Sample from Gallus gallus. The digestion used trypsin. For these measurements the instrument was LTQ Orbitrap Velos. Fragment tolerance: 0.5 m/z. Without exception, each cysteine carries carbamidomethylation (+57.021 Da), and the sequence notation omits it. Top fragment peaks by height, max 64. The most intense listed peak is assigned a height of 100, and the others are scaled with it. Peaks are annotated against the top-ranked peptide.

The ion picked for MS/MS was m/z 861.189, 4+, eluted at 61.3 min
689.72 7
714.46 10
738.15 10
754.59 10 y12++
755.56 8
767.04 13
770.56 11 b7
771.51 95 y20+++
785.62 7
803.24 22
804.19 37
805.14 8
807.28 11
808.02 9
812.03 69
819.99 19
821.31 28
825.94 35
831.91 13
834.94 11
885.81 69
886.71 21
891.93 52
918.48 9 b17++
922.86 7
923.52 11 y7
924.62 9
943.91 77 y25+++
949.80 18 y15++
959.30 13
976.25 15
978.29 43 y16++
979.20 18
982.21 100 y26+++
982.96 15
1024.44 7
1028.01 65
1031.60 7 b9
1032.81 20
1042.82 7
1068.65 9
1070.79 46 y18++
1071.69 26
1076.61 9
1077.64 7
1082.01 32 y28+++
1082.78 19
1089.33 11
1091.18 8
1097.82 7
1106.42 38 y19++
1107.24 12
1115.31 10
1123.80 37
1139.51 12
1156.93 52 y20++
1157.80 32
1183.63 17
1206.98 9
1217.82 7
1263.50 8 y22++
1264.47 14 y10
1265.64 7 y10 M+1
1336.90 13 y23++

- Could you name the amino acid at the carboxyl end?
  R, arginine.

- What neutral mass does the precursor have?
  The calculation (m/z − 1.00728) × 4 returns 3440.727 Da.

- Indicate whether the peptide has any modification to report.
  None.

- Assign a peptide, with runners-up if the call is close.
  VVYHDGVFNVTAGQGKYVSRPPFPPYVYER (confidence 99%)

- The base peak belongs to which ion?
  m/z 982.21 corresponds to y26+++, i.e. the last 26 residues (DGVFNVTAGQGKYVSRPPFPPYVYER), charge 3+.

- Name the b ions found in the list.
  b7, b9 and b17.

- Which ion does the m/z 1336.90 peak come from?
  Ion y23++ is the peak at m/z 1336.90: the last 23 residues (FNVTAGQGKYVSRPPFPPYVYER), charge 2+.